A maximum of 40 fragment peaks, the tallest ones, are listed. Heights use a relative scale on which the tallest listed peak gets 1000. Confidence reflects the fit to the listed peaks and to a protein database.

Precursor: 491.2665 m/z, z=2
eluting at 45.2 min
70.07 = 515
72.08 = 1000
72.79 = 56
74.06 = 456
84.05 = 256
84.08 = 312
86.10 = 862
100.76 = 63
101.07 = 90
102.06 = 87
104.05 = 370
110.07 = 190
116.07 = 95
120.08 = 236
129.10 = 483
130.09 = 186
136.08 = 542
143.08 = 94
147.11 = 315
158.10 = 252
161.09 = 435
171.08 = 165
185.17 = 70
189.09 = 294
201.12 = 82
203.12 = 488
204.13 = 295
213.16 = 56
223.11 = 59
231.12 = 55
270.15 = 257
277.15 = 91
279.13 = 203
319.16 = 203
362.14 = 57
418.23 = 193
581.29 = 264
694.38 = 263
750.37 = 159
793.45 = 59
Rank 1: TSVLYVDGK (secure, 99%)
Elemental formula: C44H72N10O15
Mass error: +0.6 ppm
Intensity explained: 67%
Backbone bonds with an ion: 7 of 8
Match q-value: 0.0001
Stretches of unproven order: T1-S2
Peak labels: V immonium (72.08), a1 (74.06), K-NH3 immonium (84.08), L/I immonium (86.10), y1-H2O (129.10), y1-NH3 (130.09), Y immonium (136.08), y1 (147.11), a2 (161.09), b2-H2O (171.08), internal VL-CO (185.17), b2 (189.09), y2 (204.13), internal VL (213.16), b3-H2O (270.15), internal LY (277.15), y3 (319.16), y4 (418.23), y5 (581.29), y6 (694.38), y7 (793.45)

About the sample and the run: For digestion, trypsin was used. Instrument = Q Exactive.